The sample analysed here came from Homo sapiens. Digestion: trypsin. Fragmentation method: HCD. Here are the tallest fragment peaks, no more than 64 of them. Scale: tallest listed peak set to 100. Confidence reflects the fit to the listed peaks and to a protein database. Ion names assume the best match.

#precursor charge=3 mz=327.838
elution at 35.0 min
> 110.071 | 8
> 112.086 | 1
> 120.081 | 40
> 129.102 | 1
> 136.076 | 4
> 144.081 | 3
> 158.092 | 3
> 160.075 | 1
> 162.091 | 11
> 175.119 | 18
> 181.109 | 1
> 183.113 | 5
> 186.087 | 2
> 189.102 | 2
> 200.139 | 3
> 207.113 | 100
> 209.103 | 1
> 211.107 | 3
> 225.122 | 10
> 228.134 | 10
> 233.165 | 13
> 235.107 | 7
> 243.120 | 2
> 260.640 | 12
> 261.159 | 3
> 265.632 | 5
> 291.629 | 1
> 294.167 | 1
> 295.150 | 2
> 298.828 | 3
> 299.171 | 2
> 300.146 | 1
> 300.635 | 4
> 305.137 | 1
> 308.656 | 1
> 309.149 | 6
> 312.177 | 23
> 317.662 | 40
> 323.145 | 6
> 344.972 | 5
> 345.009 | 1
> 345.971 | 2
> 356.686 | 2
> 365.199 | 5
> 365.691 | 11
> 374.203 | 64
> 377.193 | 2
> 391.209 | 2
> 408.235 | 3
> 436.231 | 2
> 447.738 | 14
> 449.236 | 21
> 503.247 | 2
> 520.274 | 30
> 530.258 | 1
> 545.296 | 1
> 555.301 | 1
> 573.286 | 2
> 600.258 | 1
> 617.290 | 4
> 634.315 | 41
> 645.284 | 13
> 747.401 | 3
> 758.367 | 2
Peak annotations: 110.071 immonium H, 112.086 immonium R-NH3, 120.081 immonium F, 158.092 y1-NH3, 175.119 y1, 181.109 internal-AH-CO, 186.087 internal-NA, 200.139 internal-LN-CO, 207.113 a2, 209.103 internal-AH, 225.122 y3++, 228.134 internal-LN, 233.165 internal-FL-CO, 235.107 b2, 260.640 y4++, 261.159 internal-FL, 294.167 y2-H2O, 295.150 y2-NH3, 298.828 y7+++, 299.171 internal-LNA, 309.149 y5-NH3++, 312.177 y2, 317.662 y5++, 323.145 internal-NAH, 365.691 y6-NH3++, 374.203 y6++, 436.231 internal-LNAH, 447.738 y7++, 449.236 y3, 503.247 y4-NH3, 520.274 y4, 617.290 y5-NH3, 634.315 y5, 747.401 y6
Match: SFLNAHHR
ID confidence: 99%
Competing matches: -
Molecular formula: C43H64N16O11; Bond coverage: 7 of 7; Source protein: Neuroendocrine secretory protein 55 (GNAS, O95467); Residues: 63-70; Precursor neutral mass: 980.492 Da; Order taken from the database: none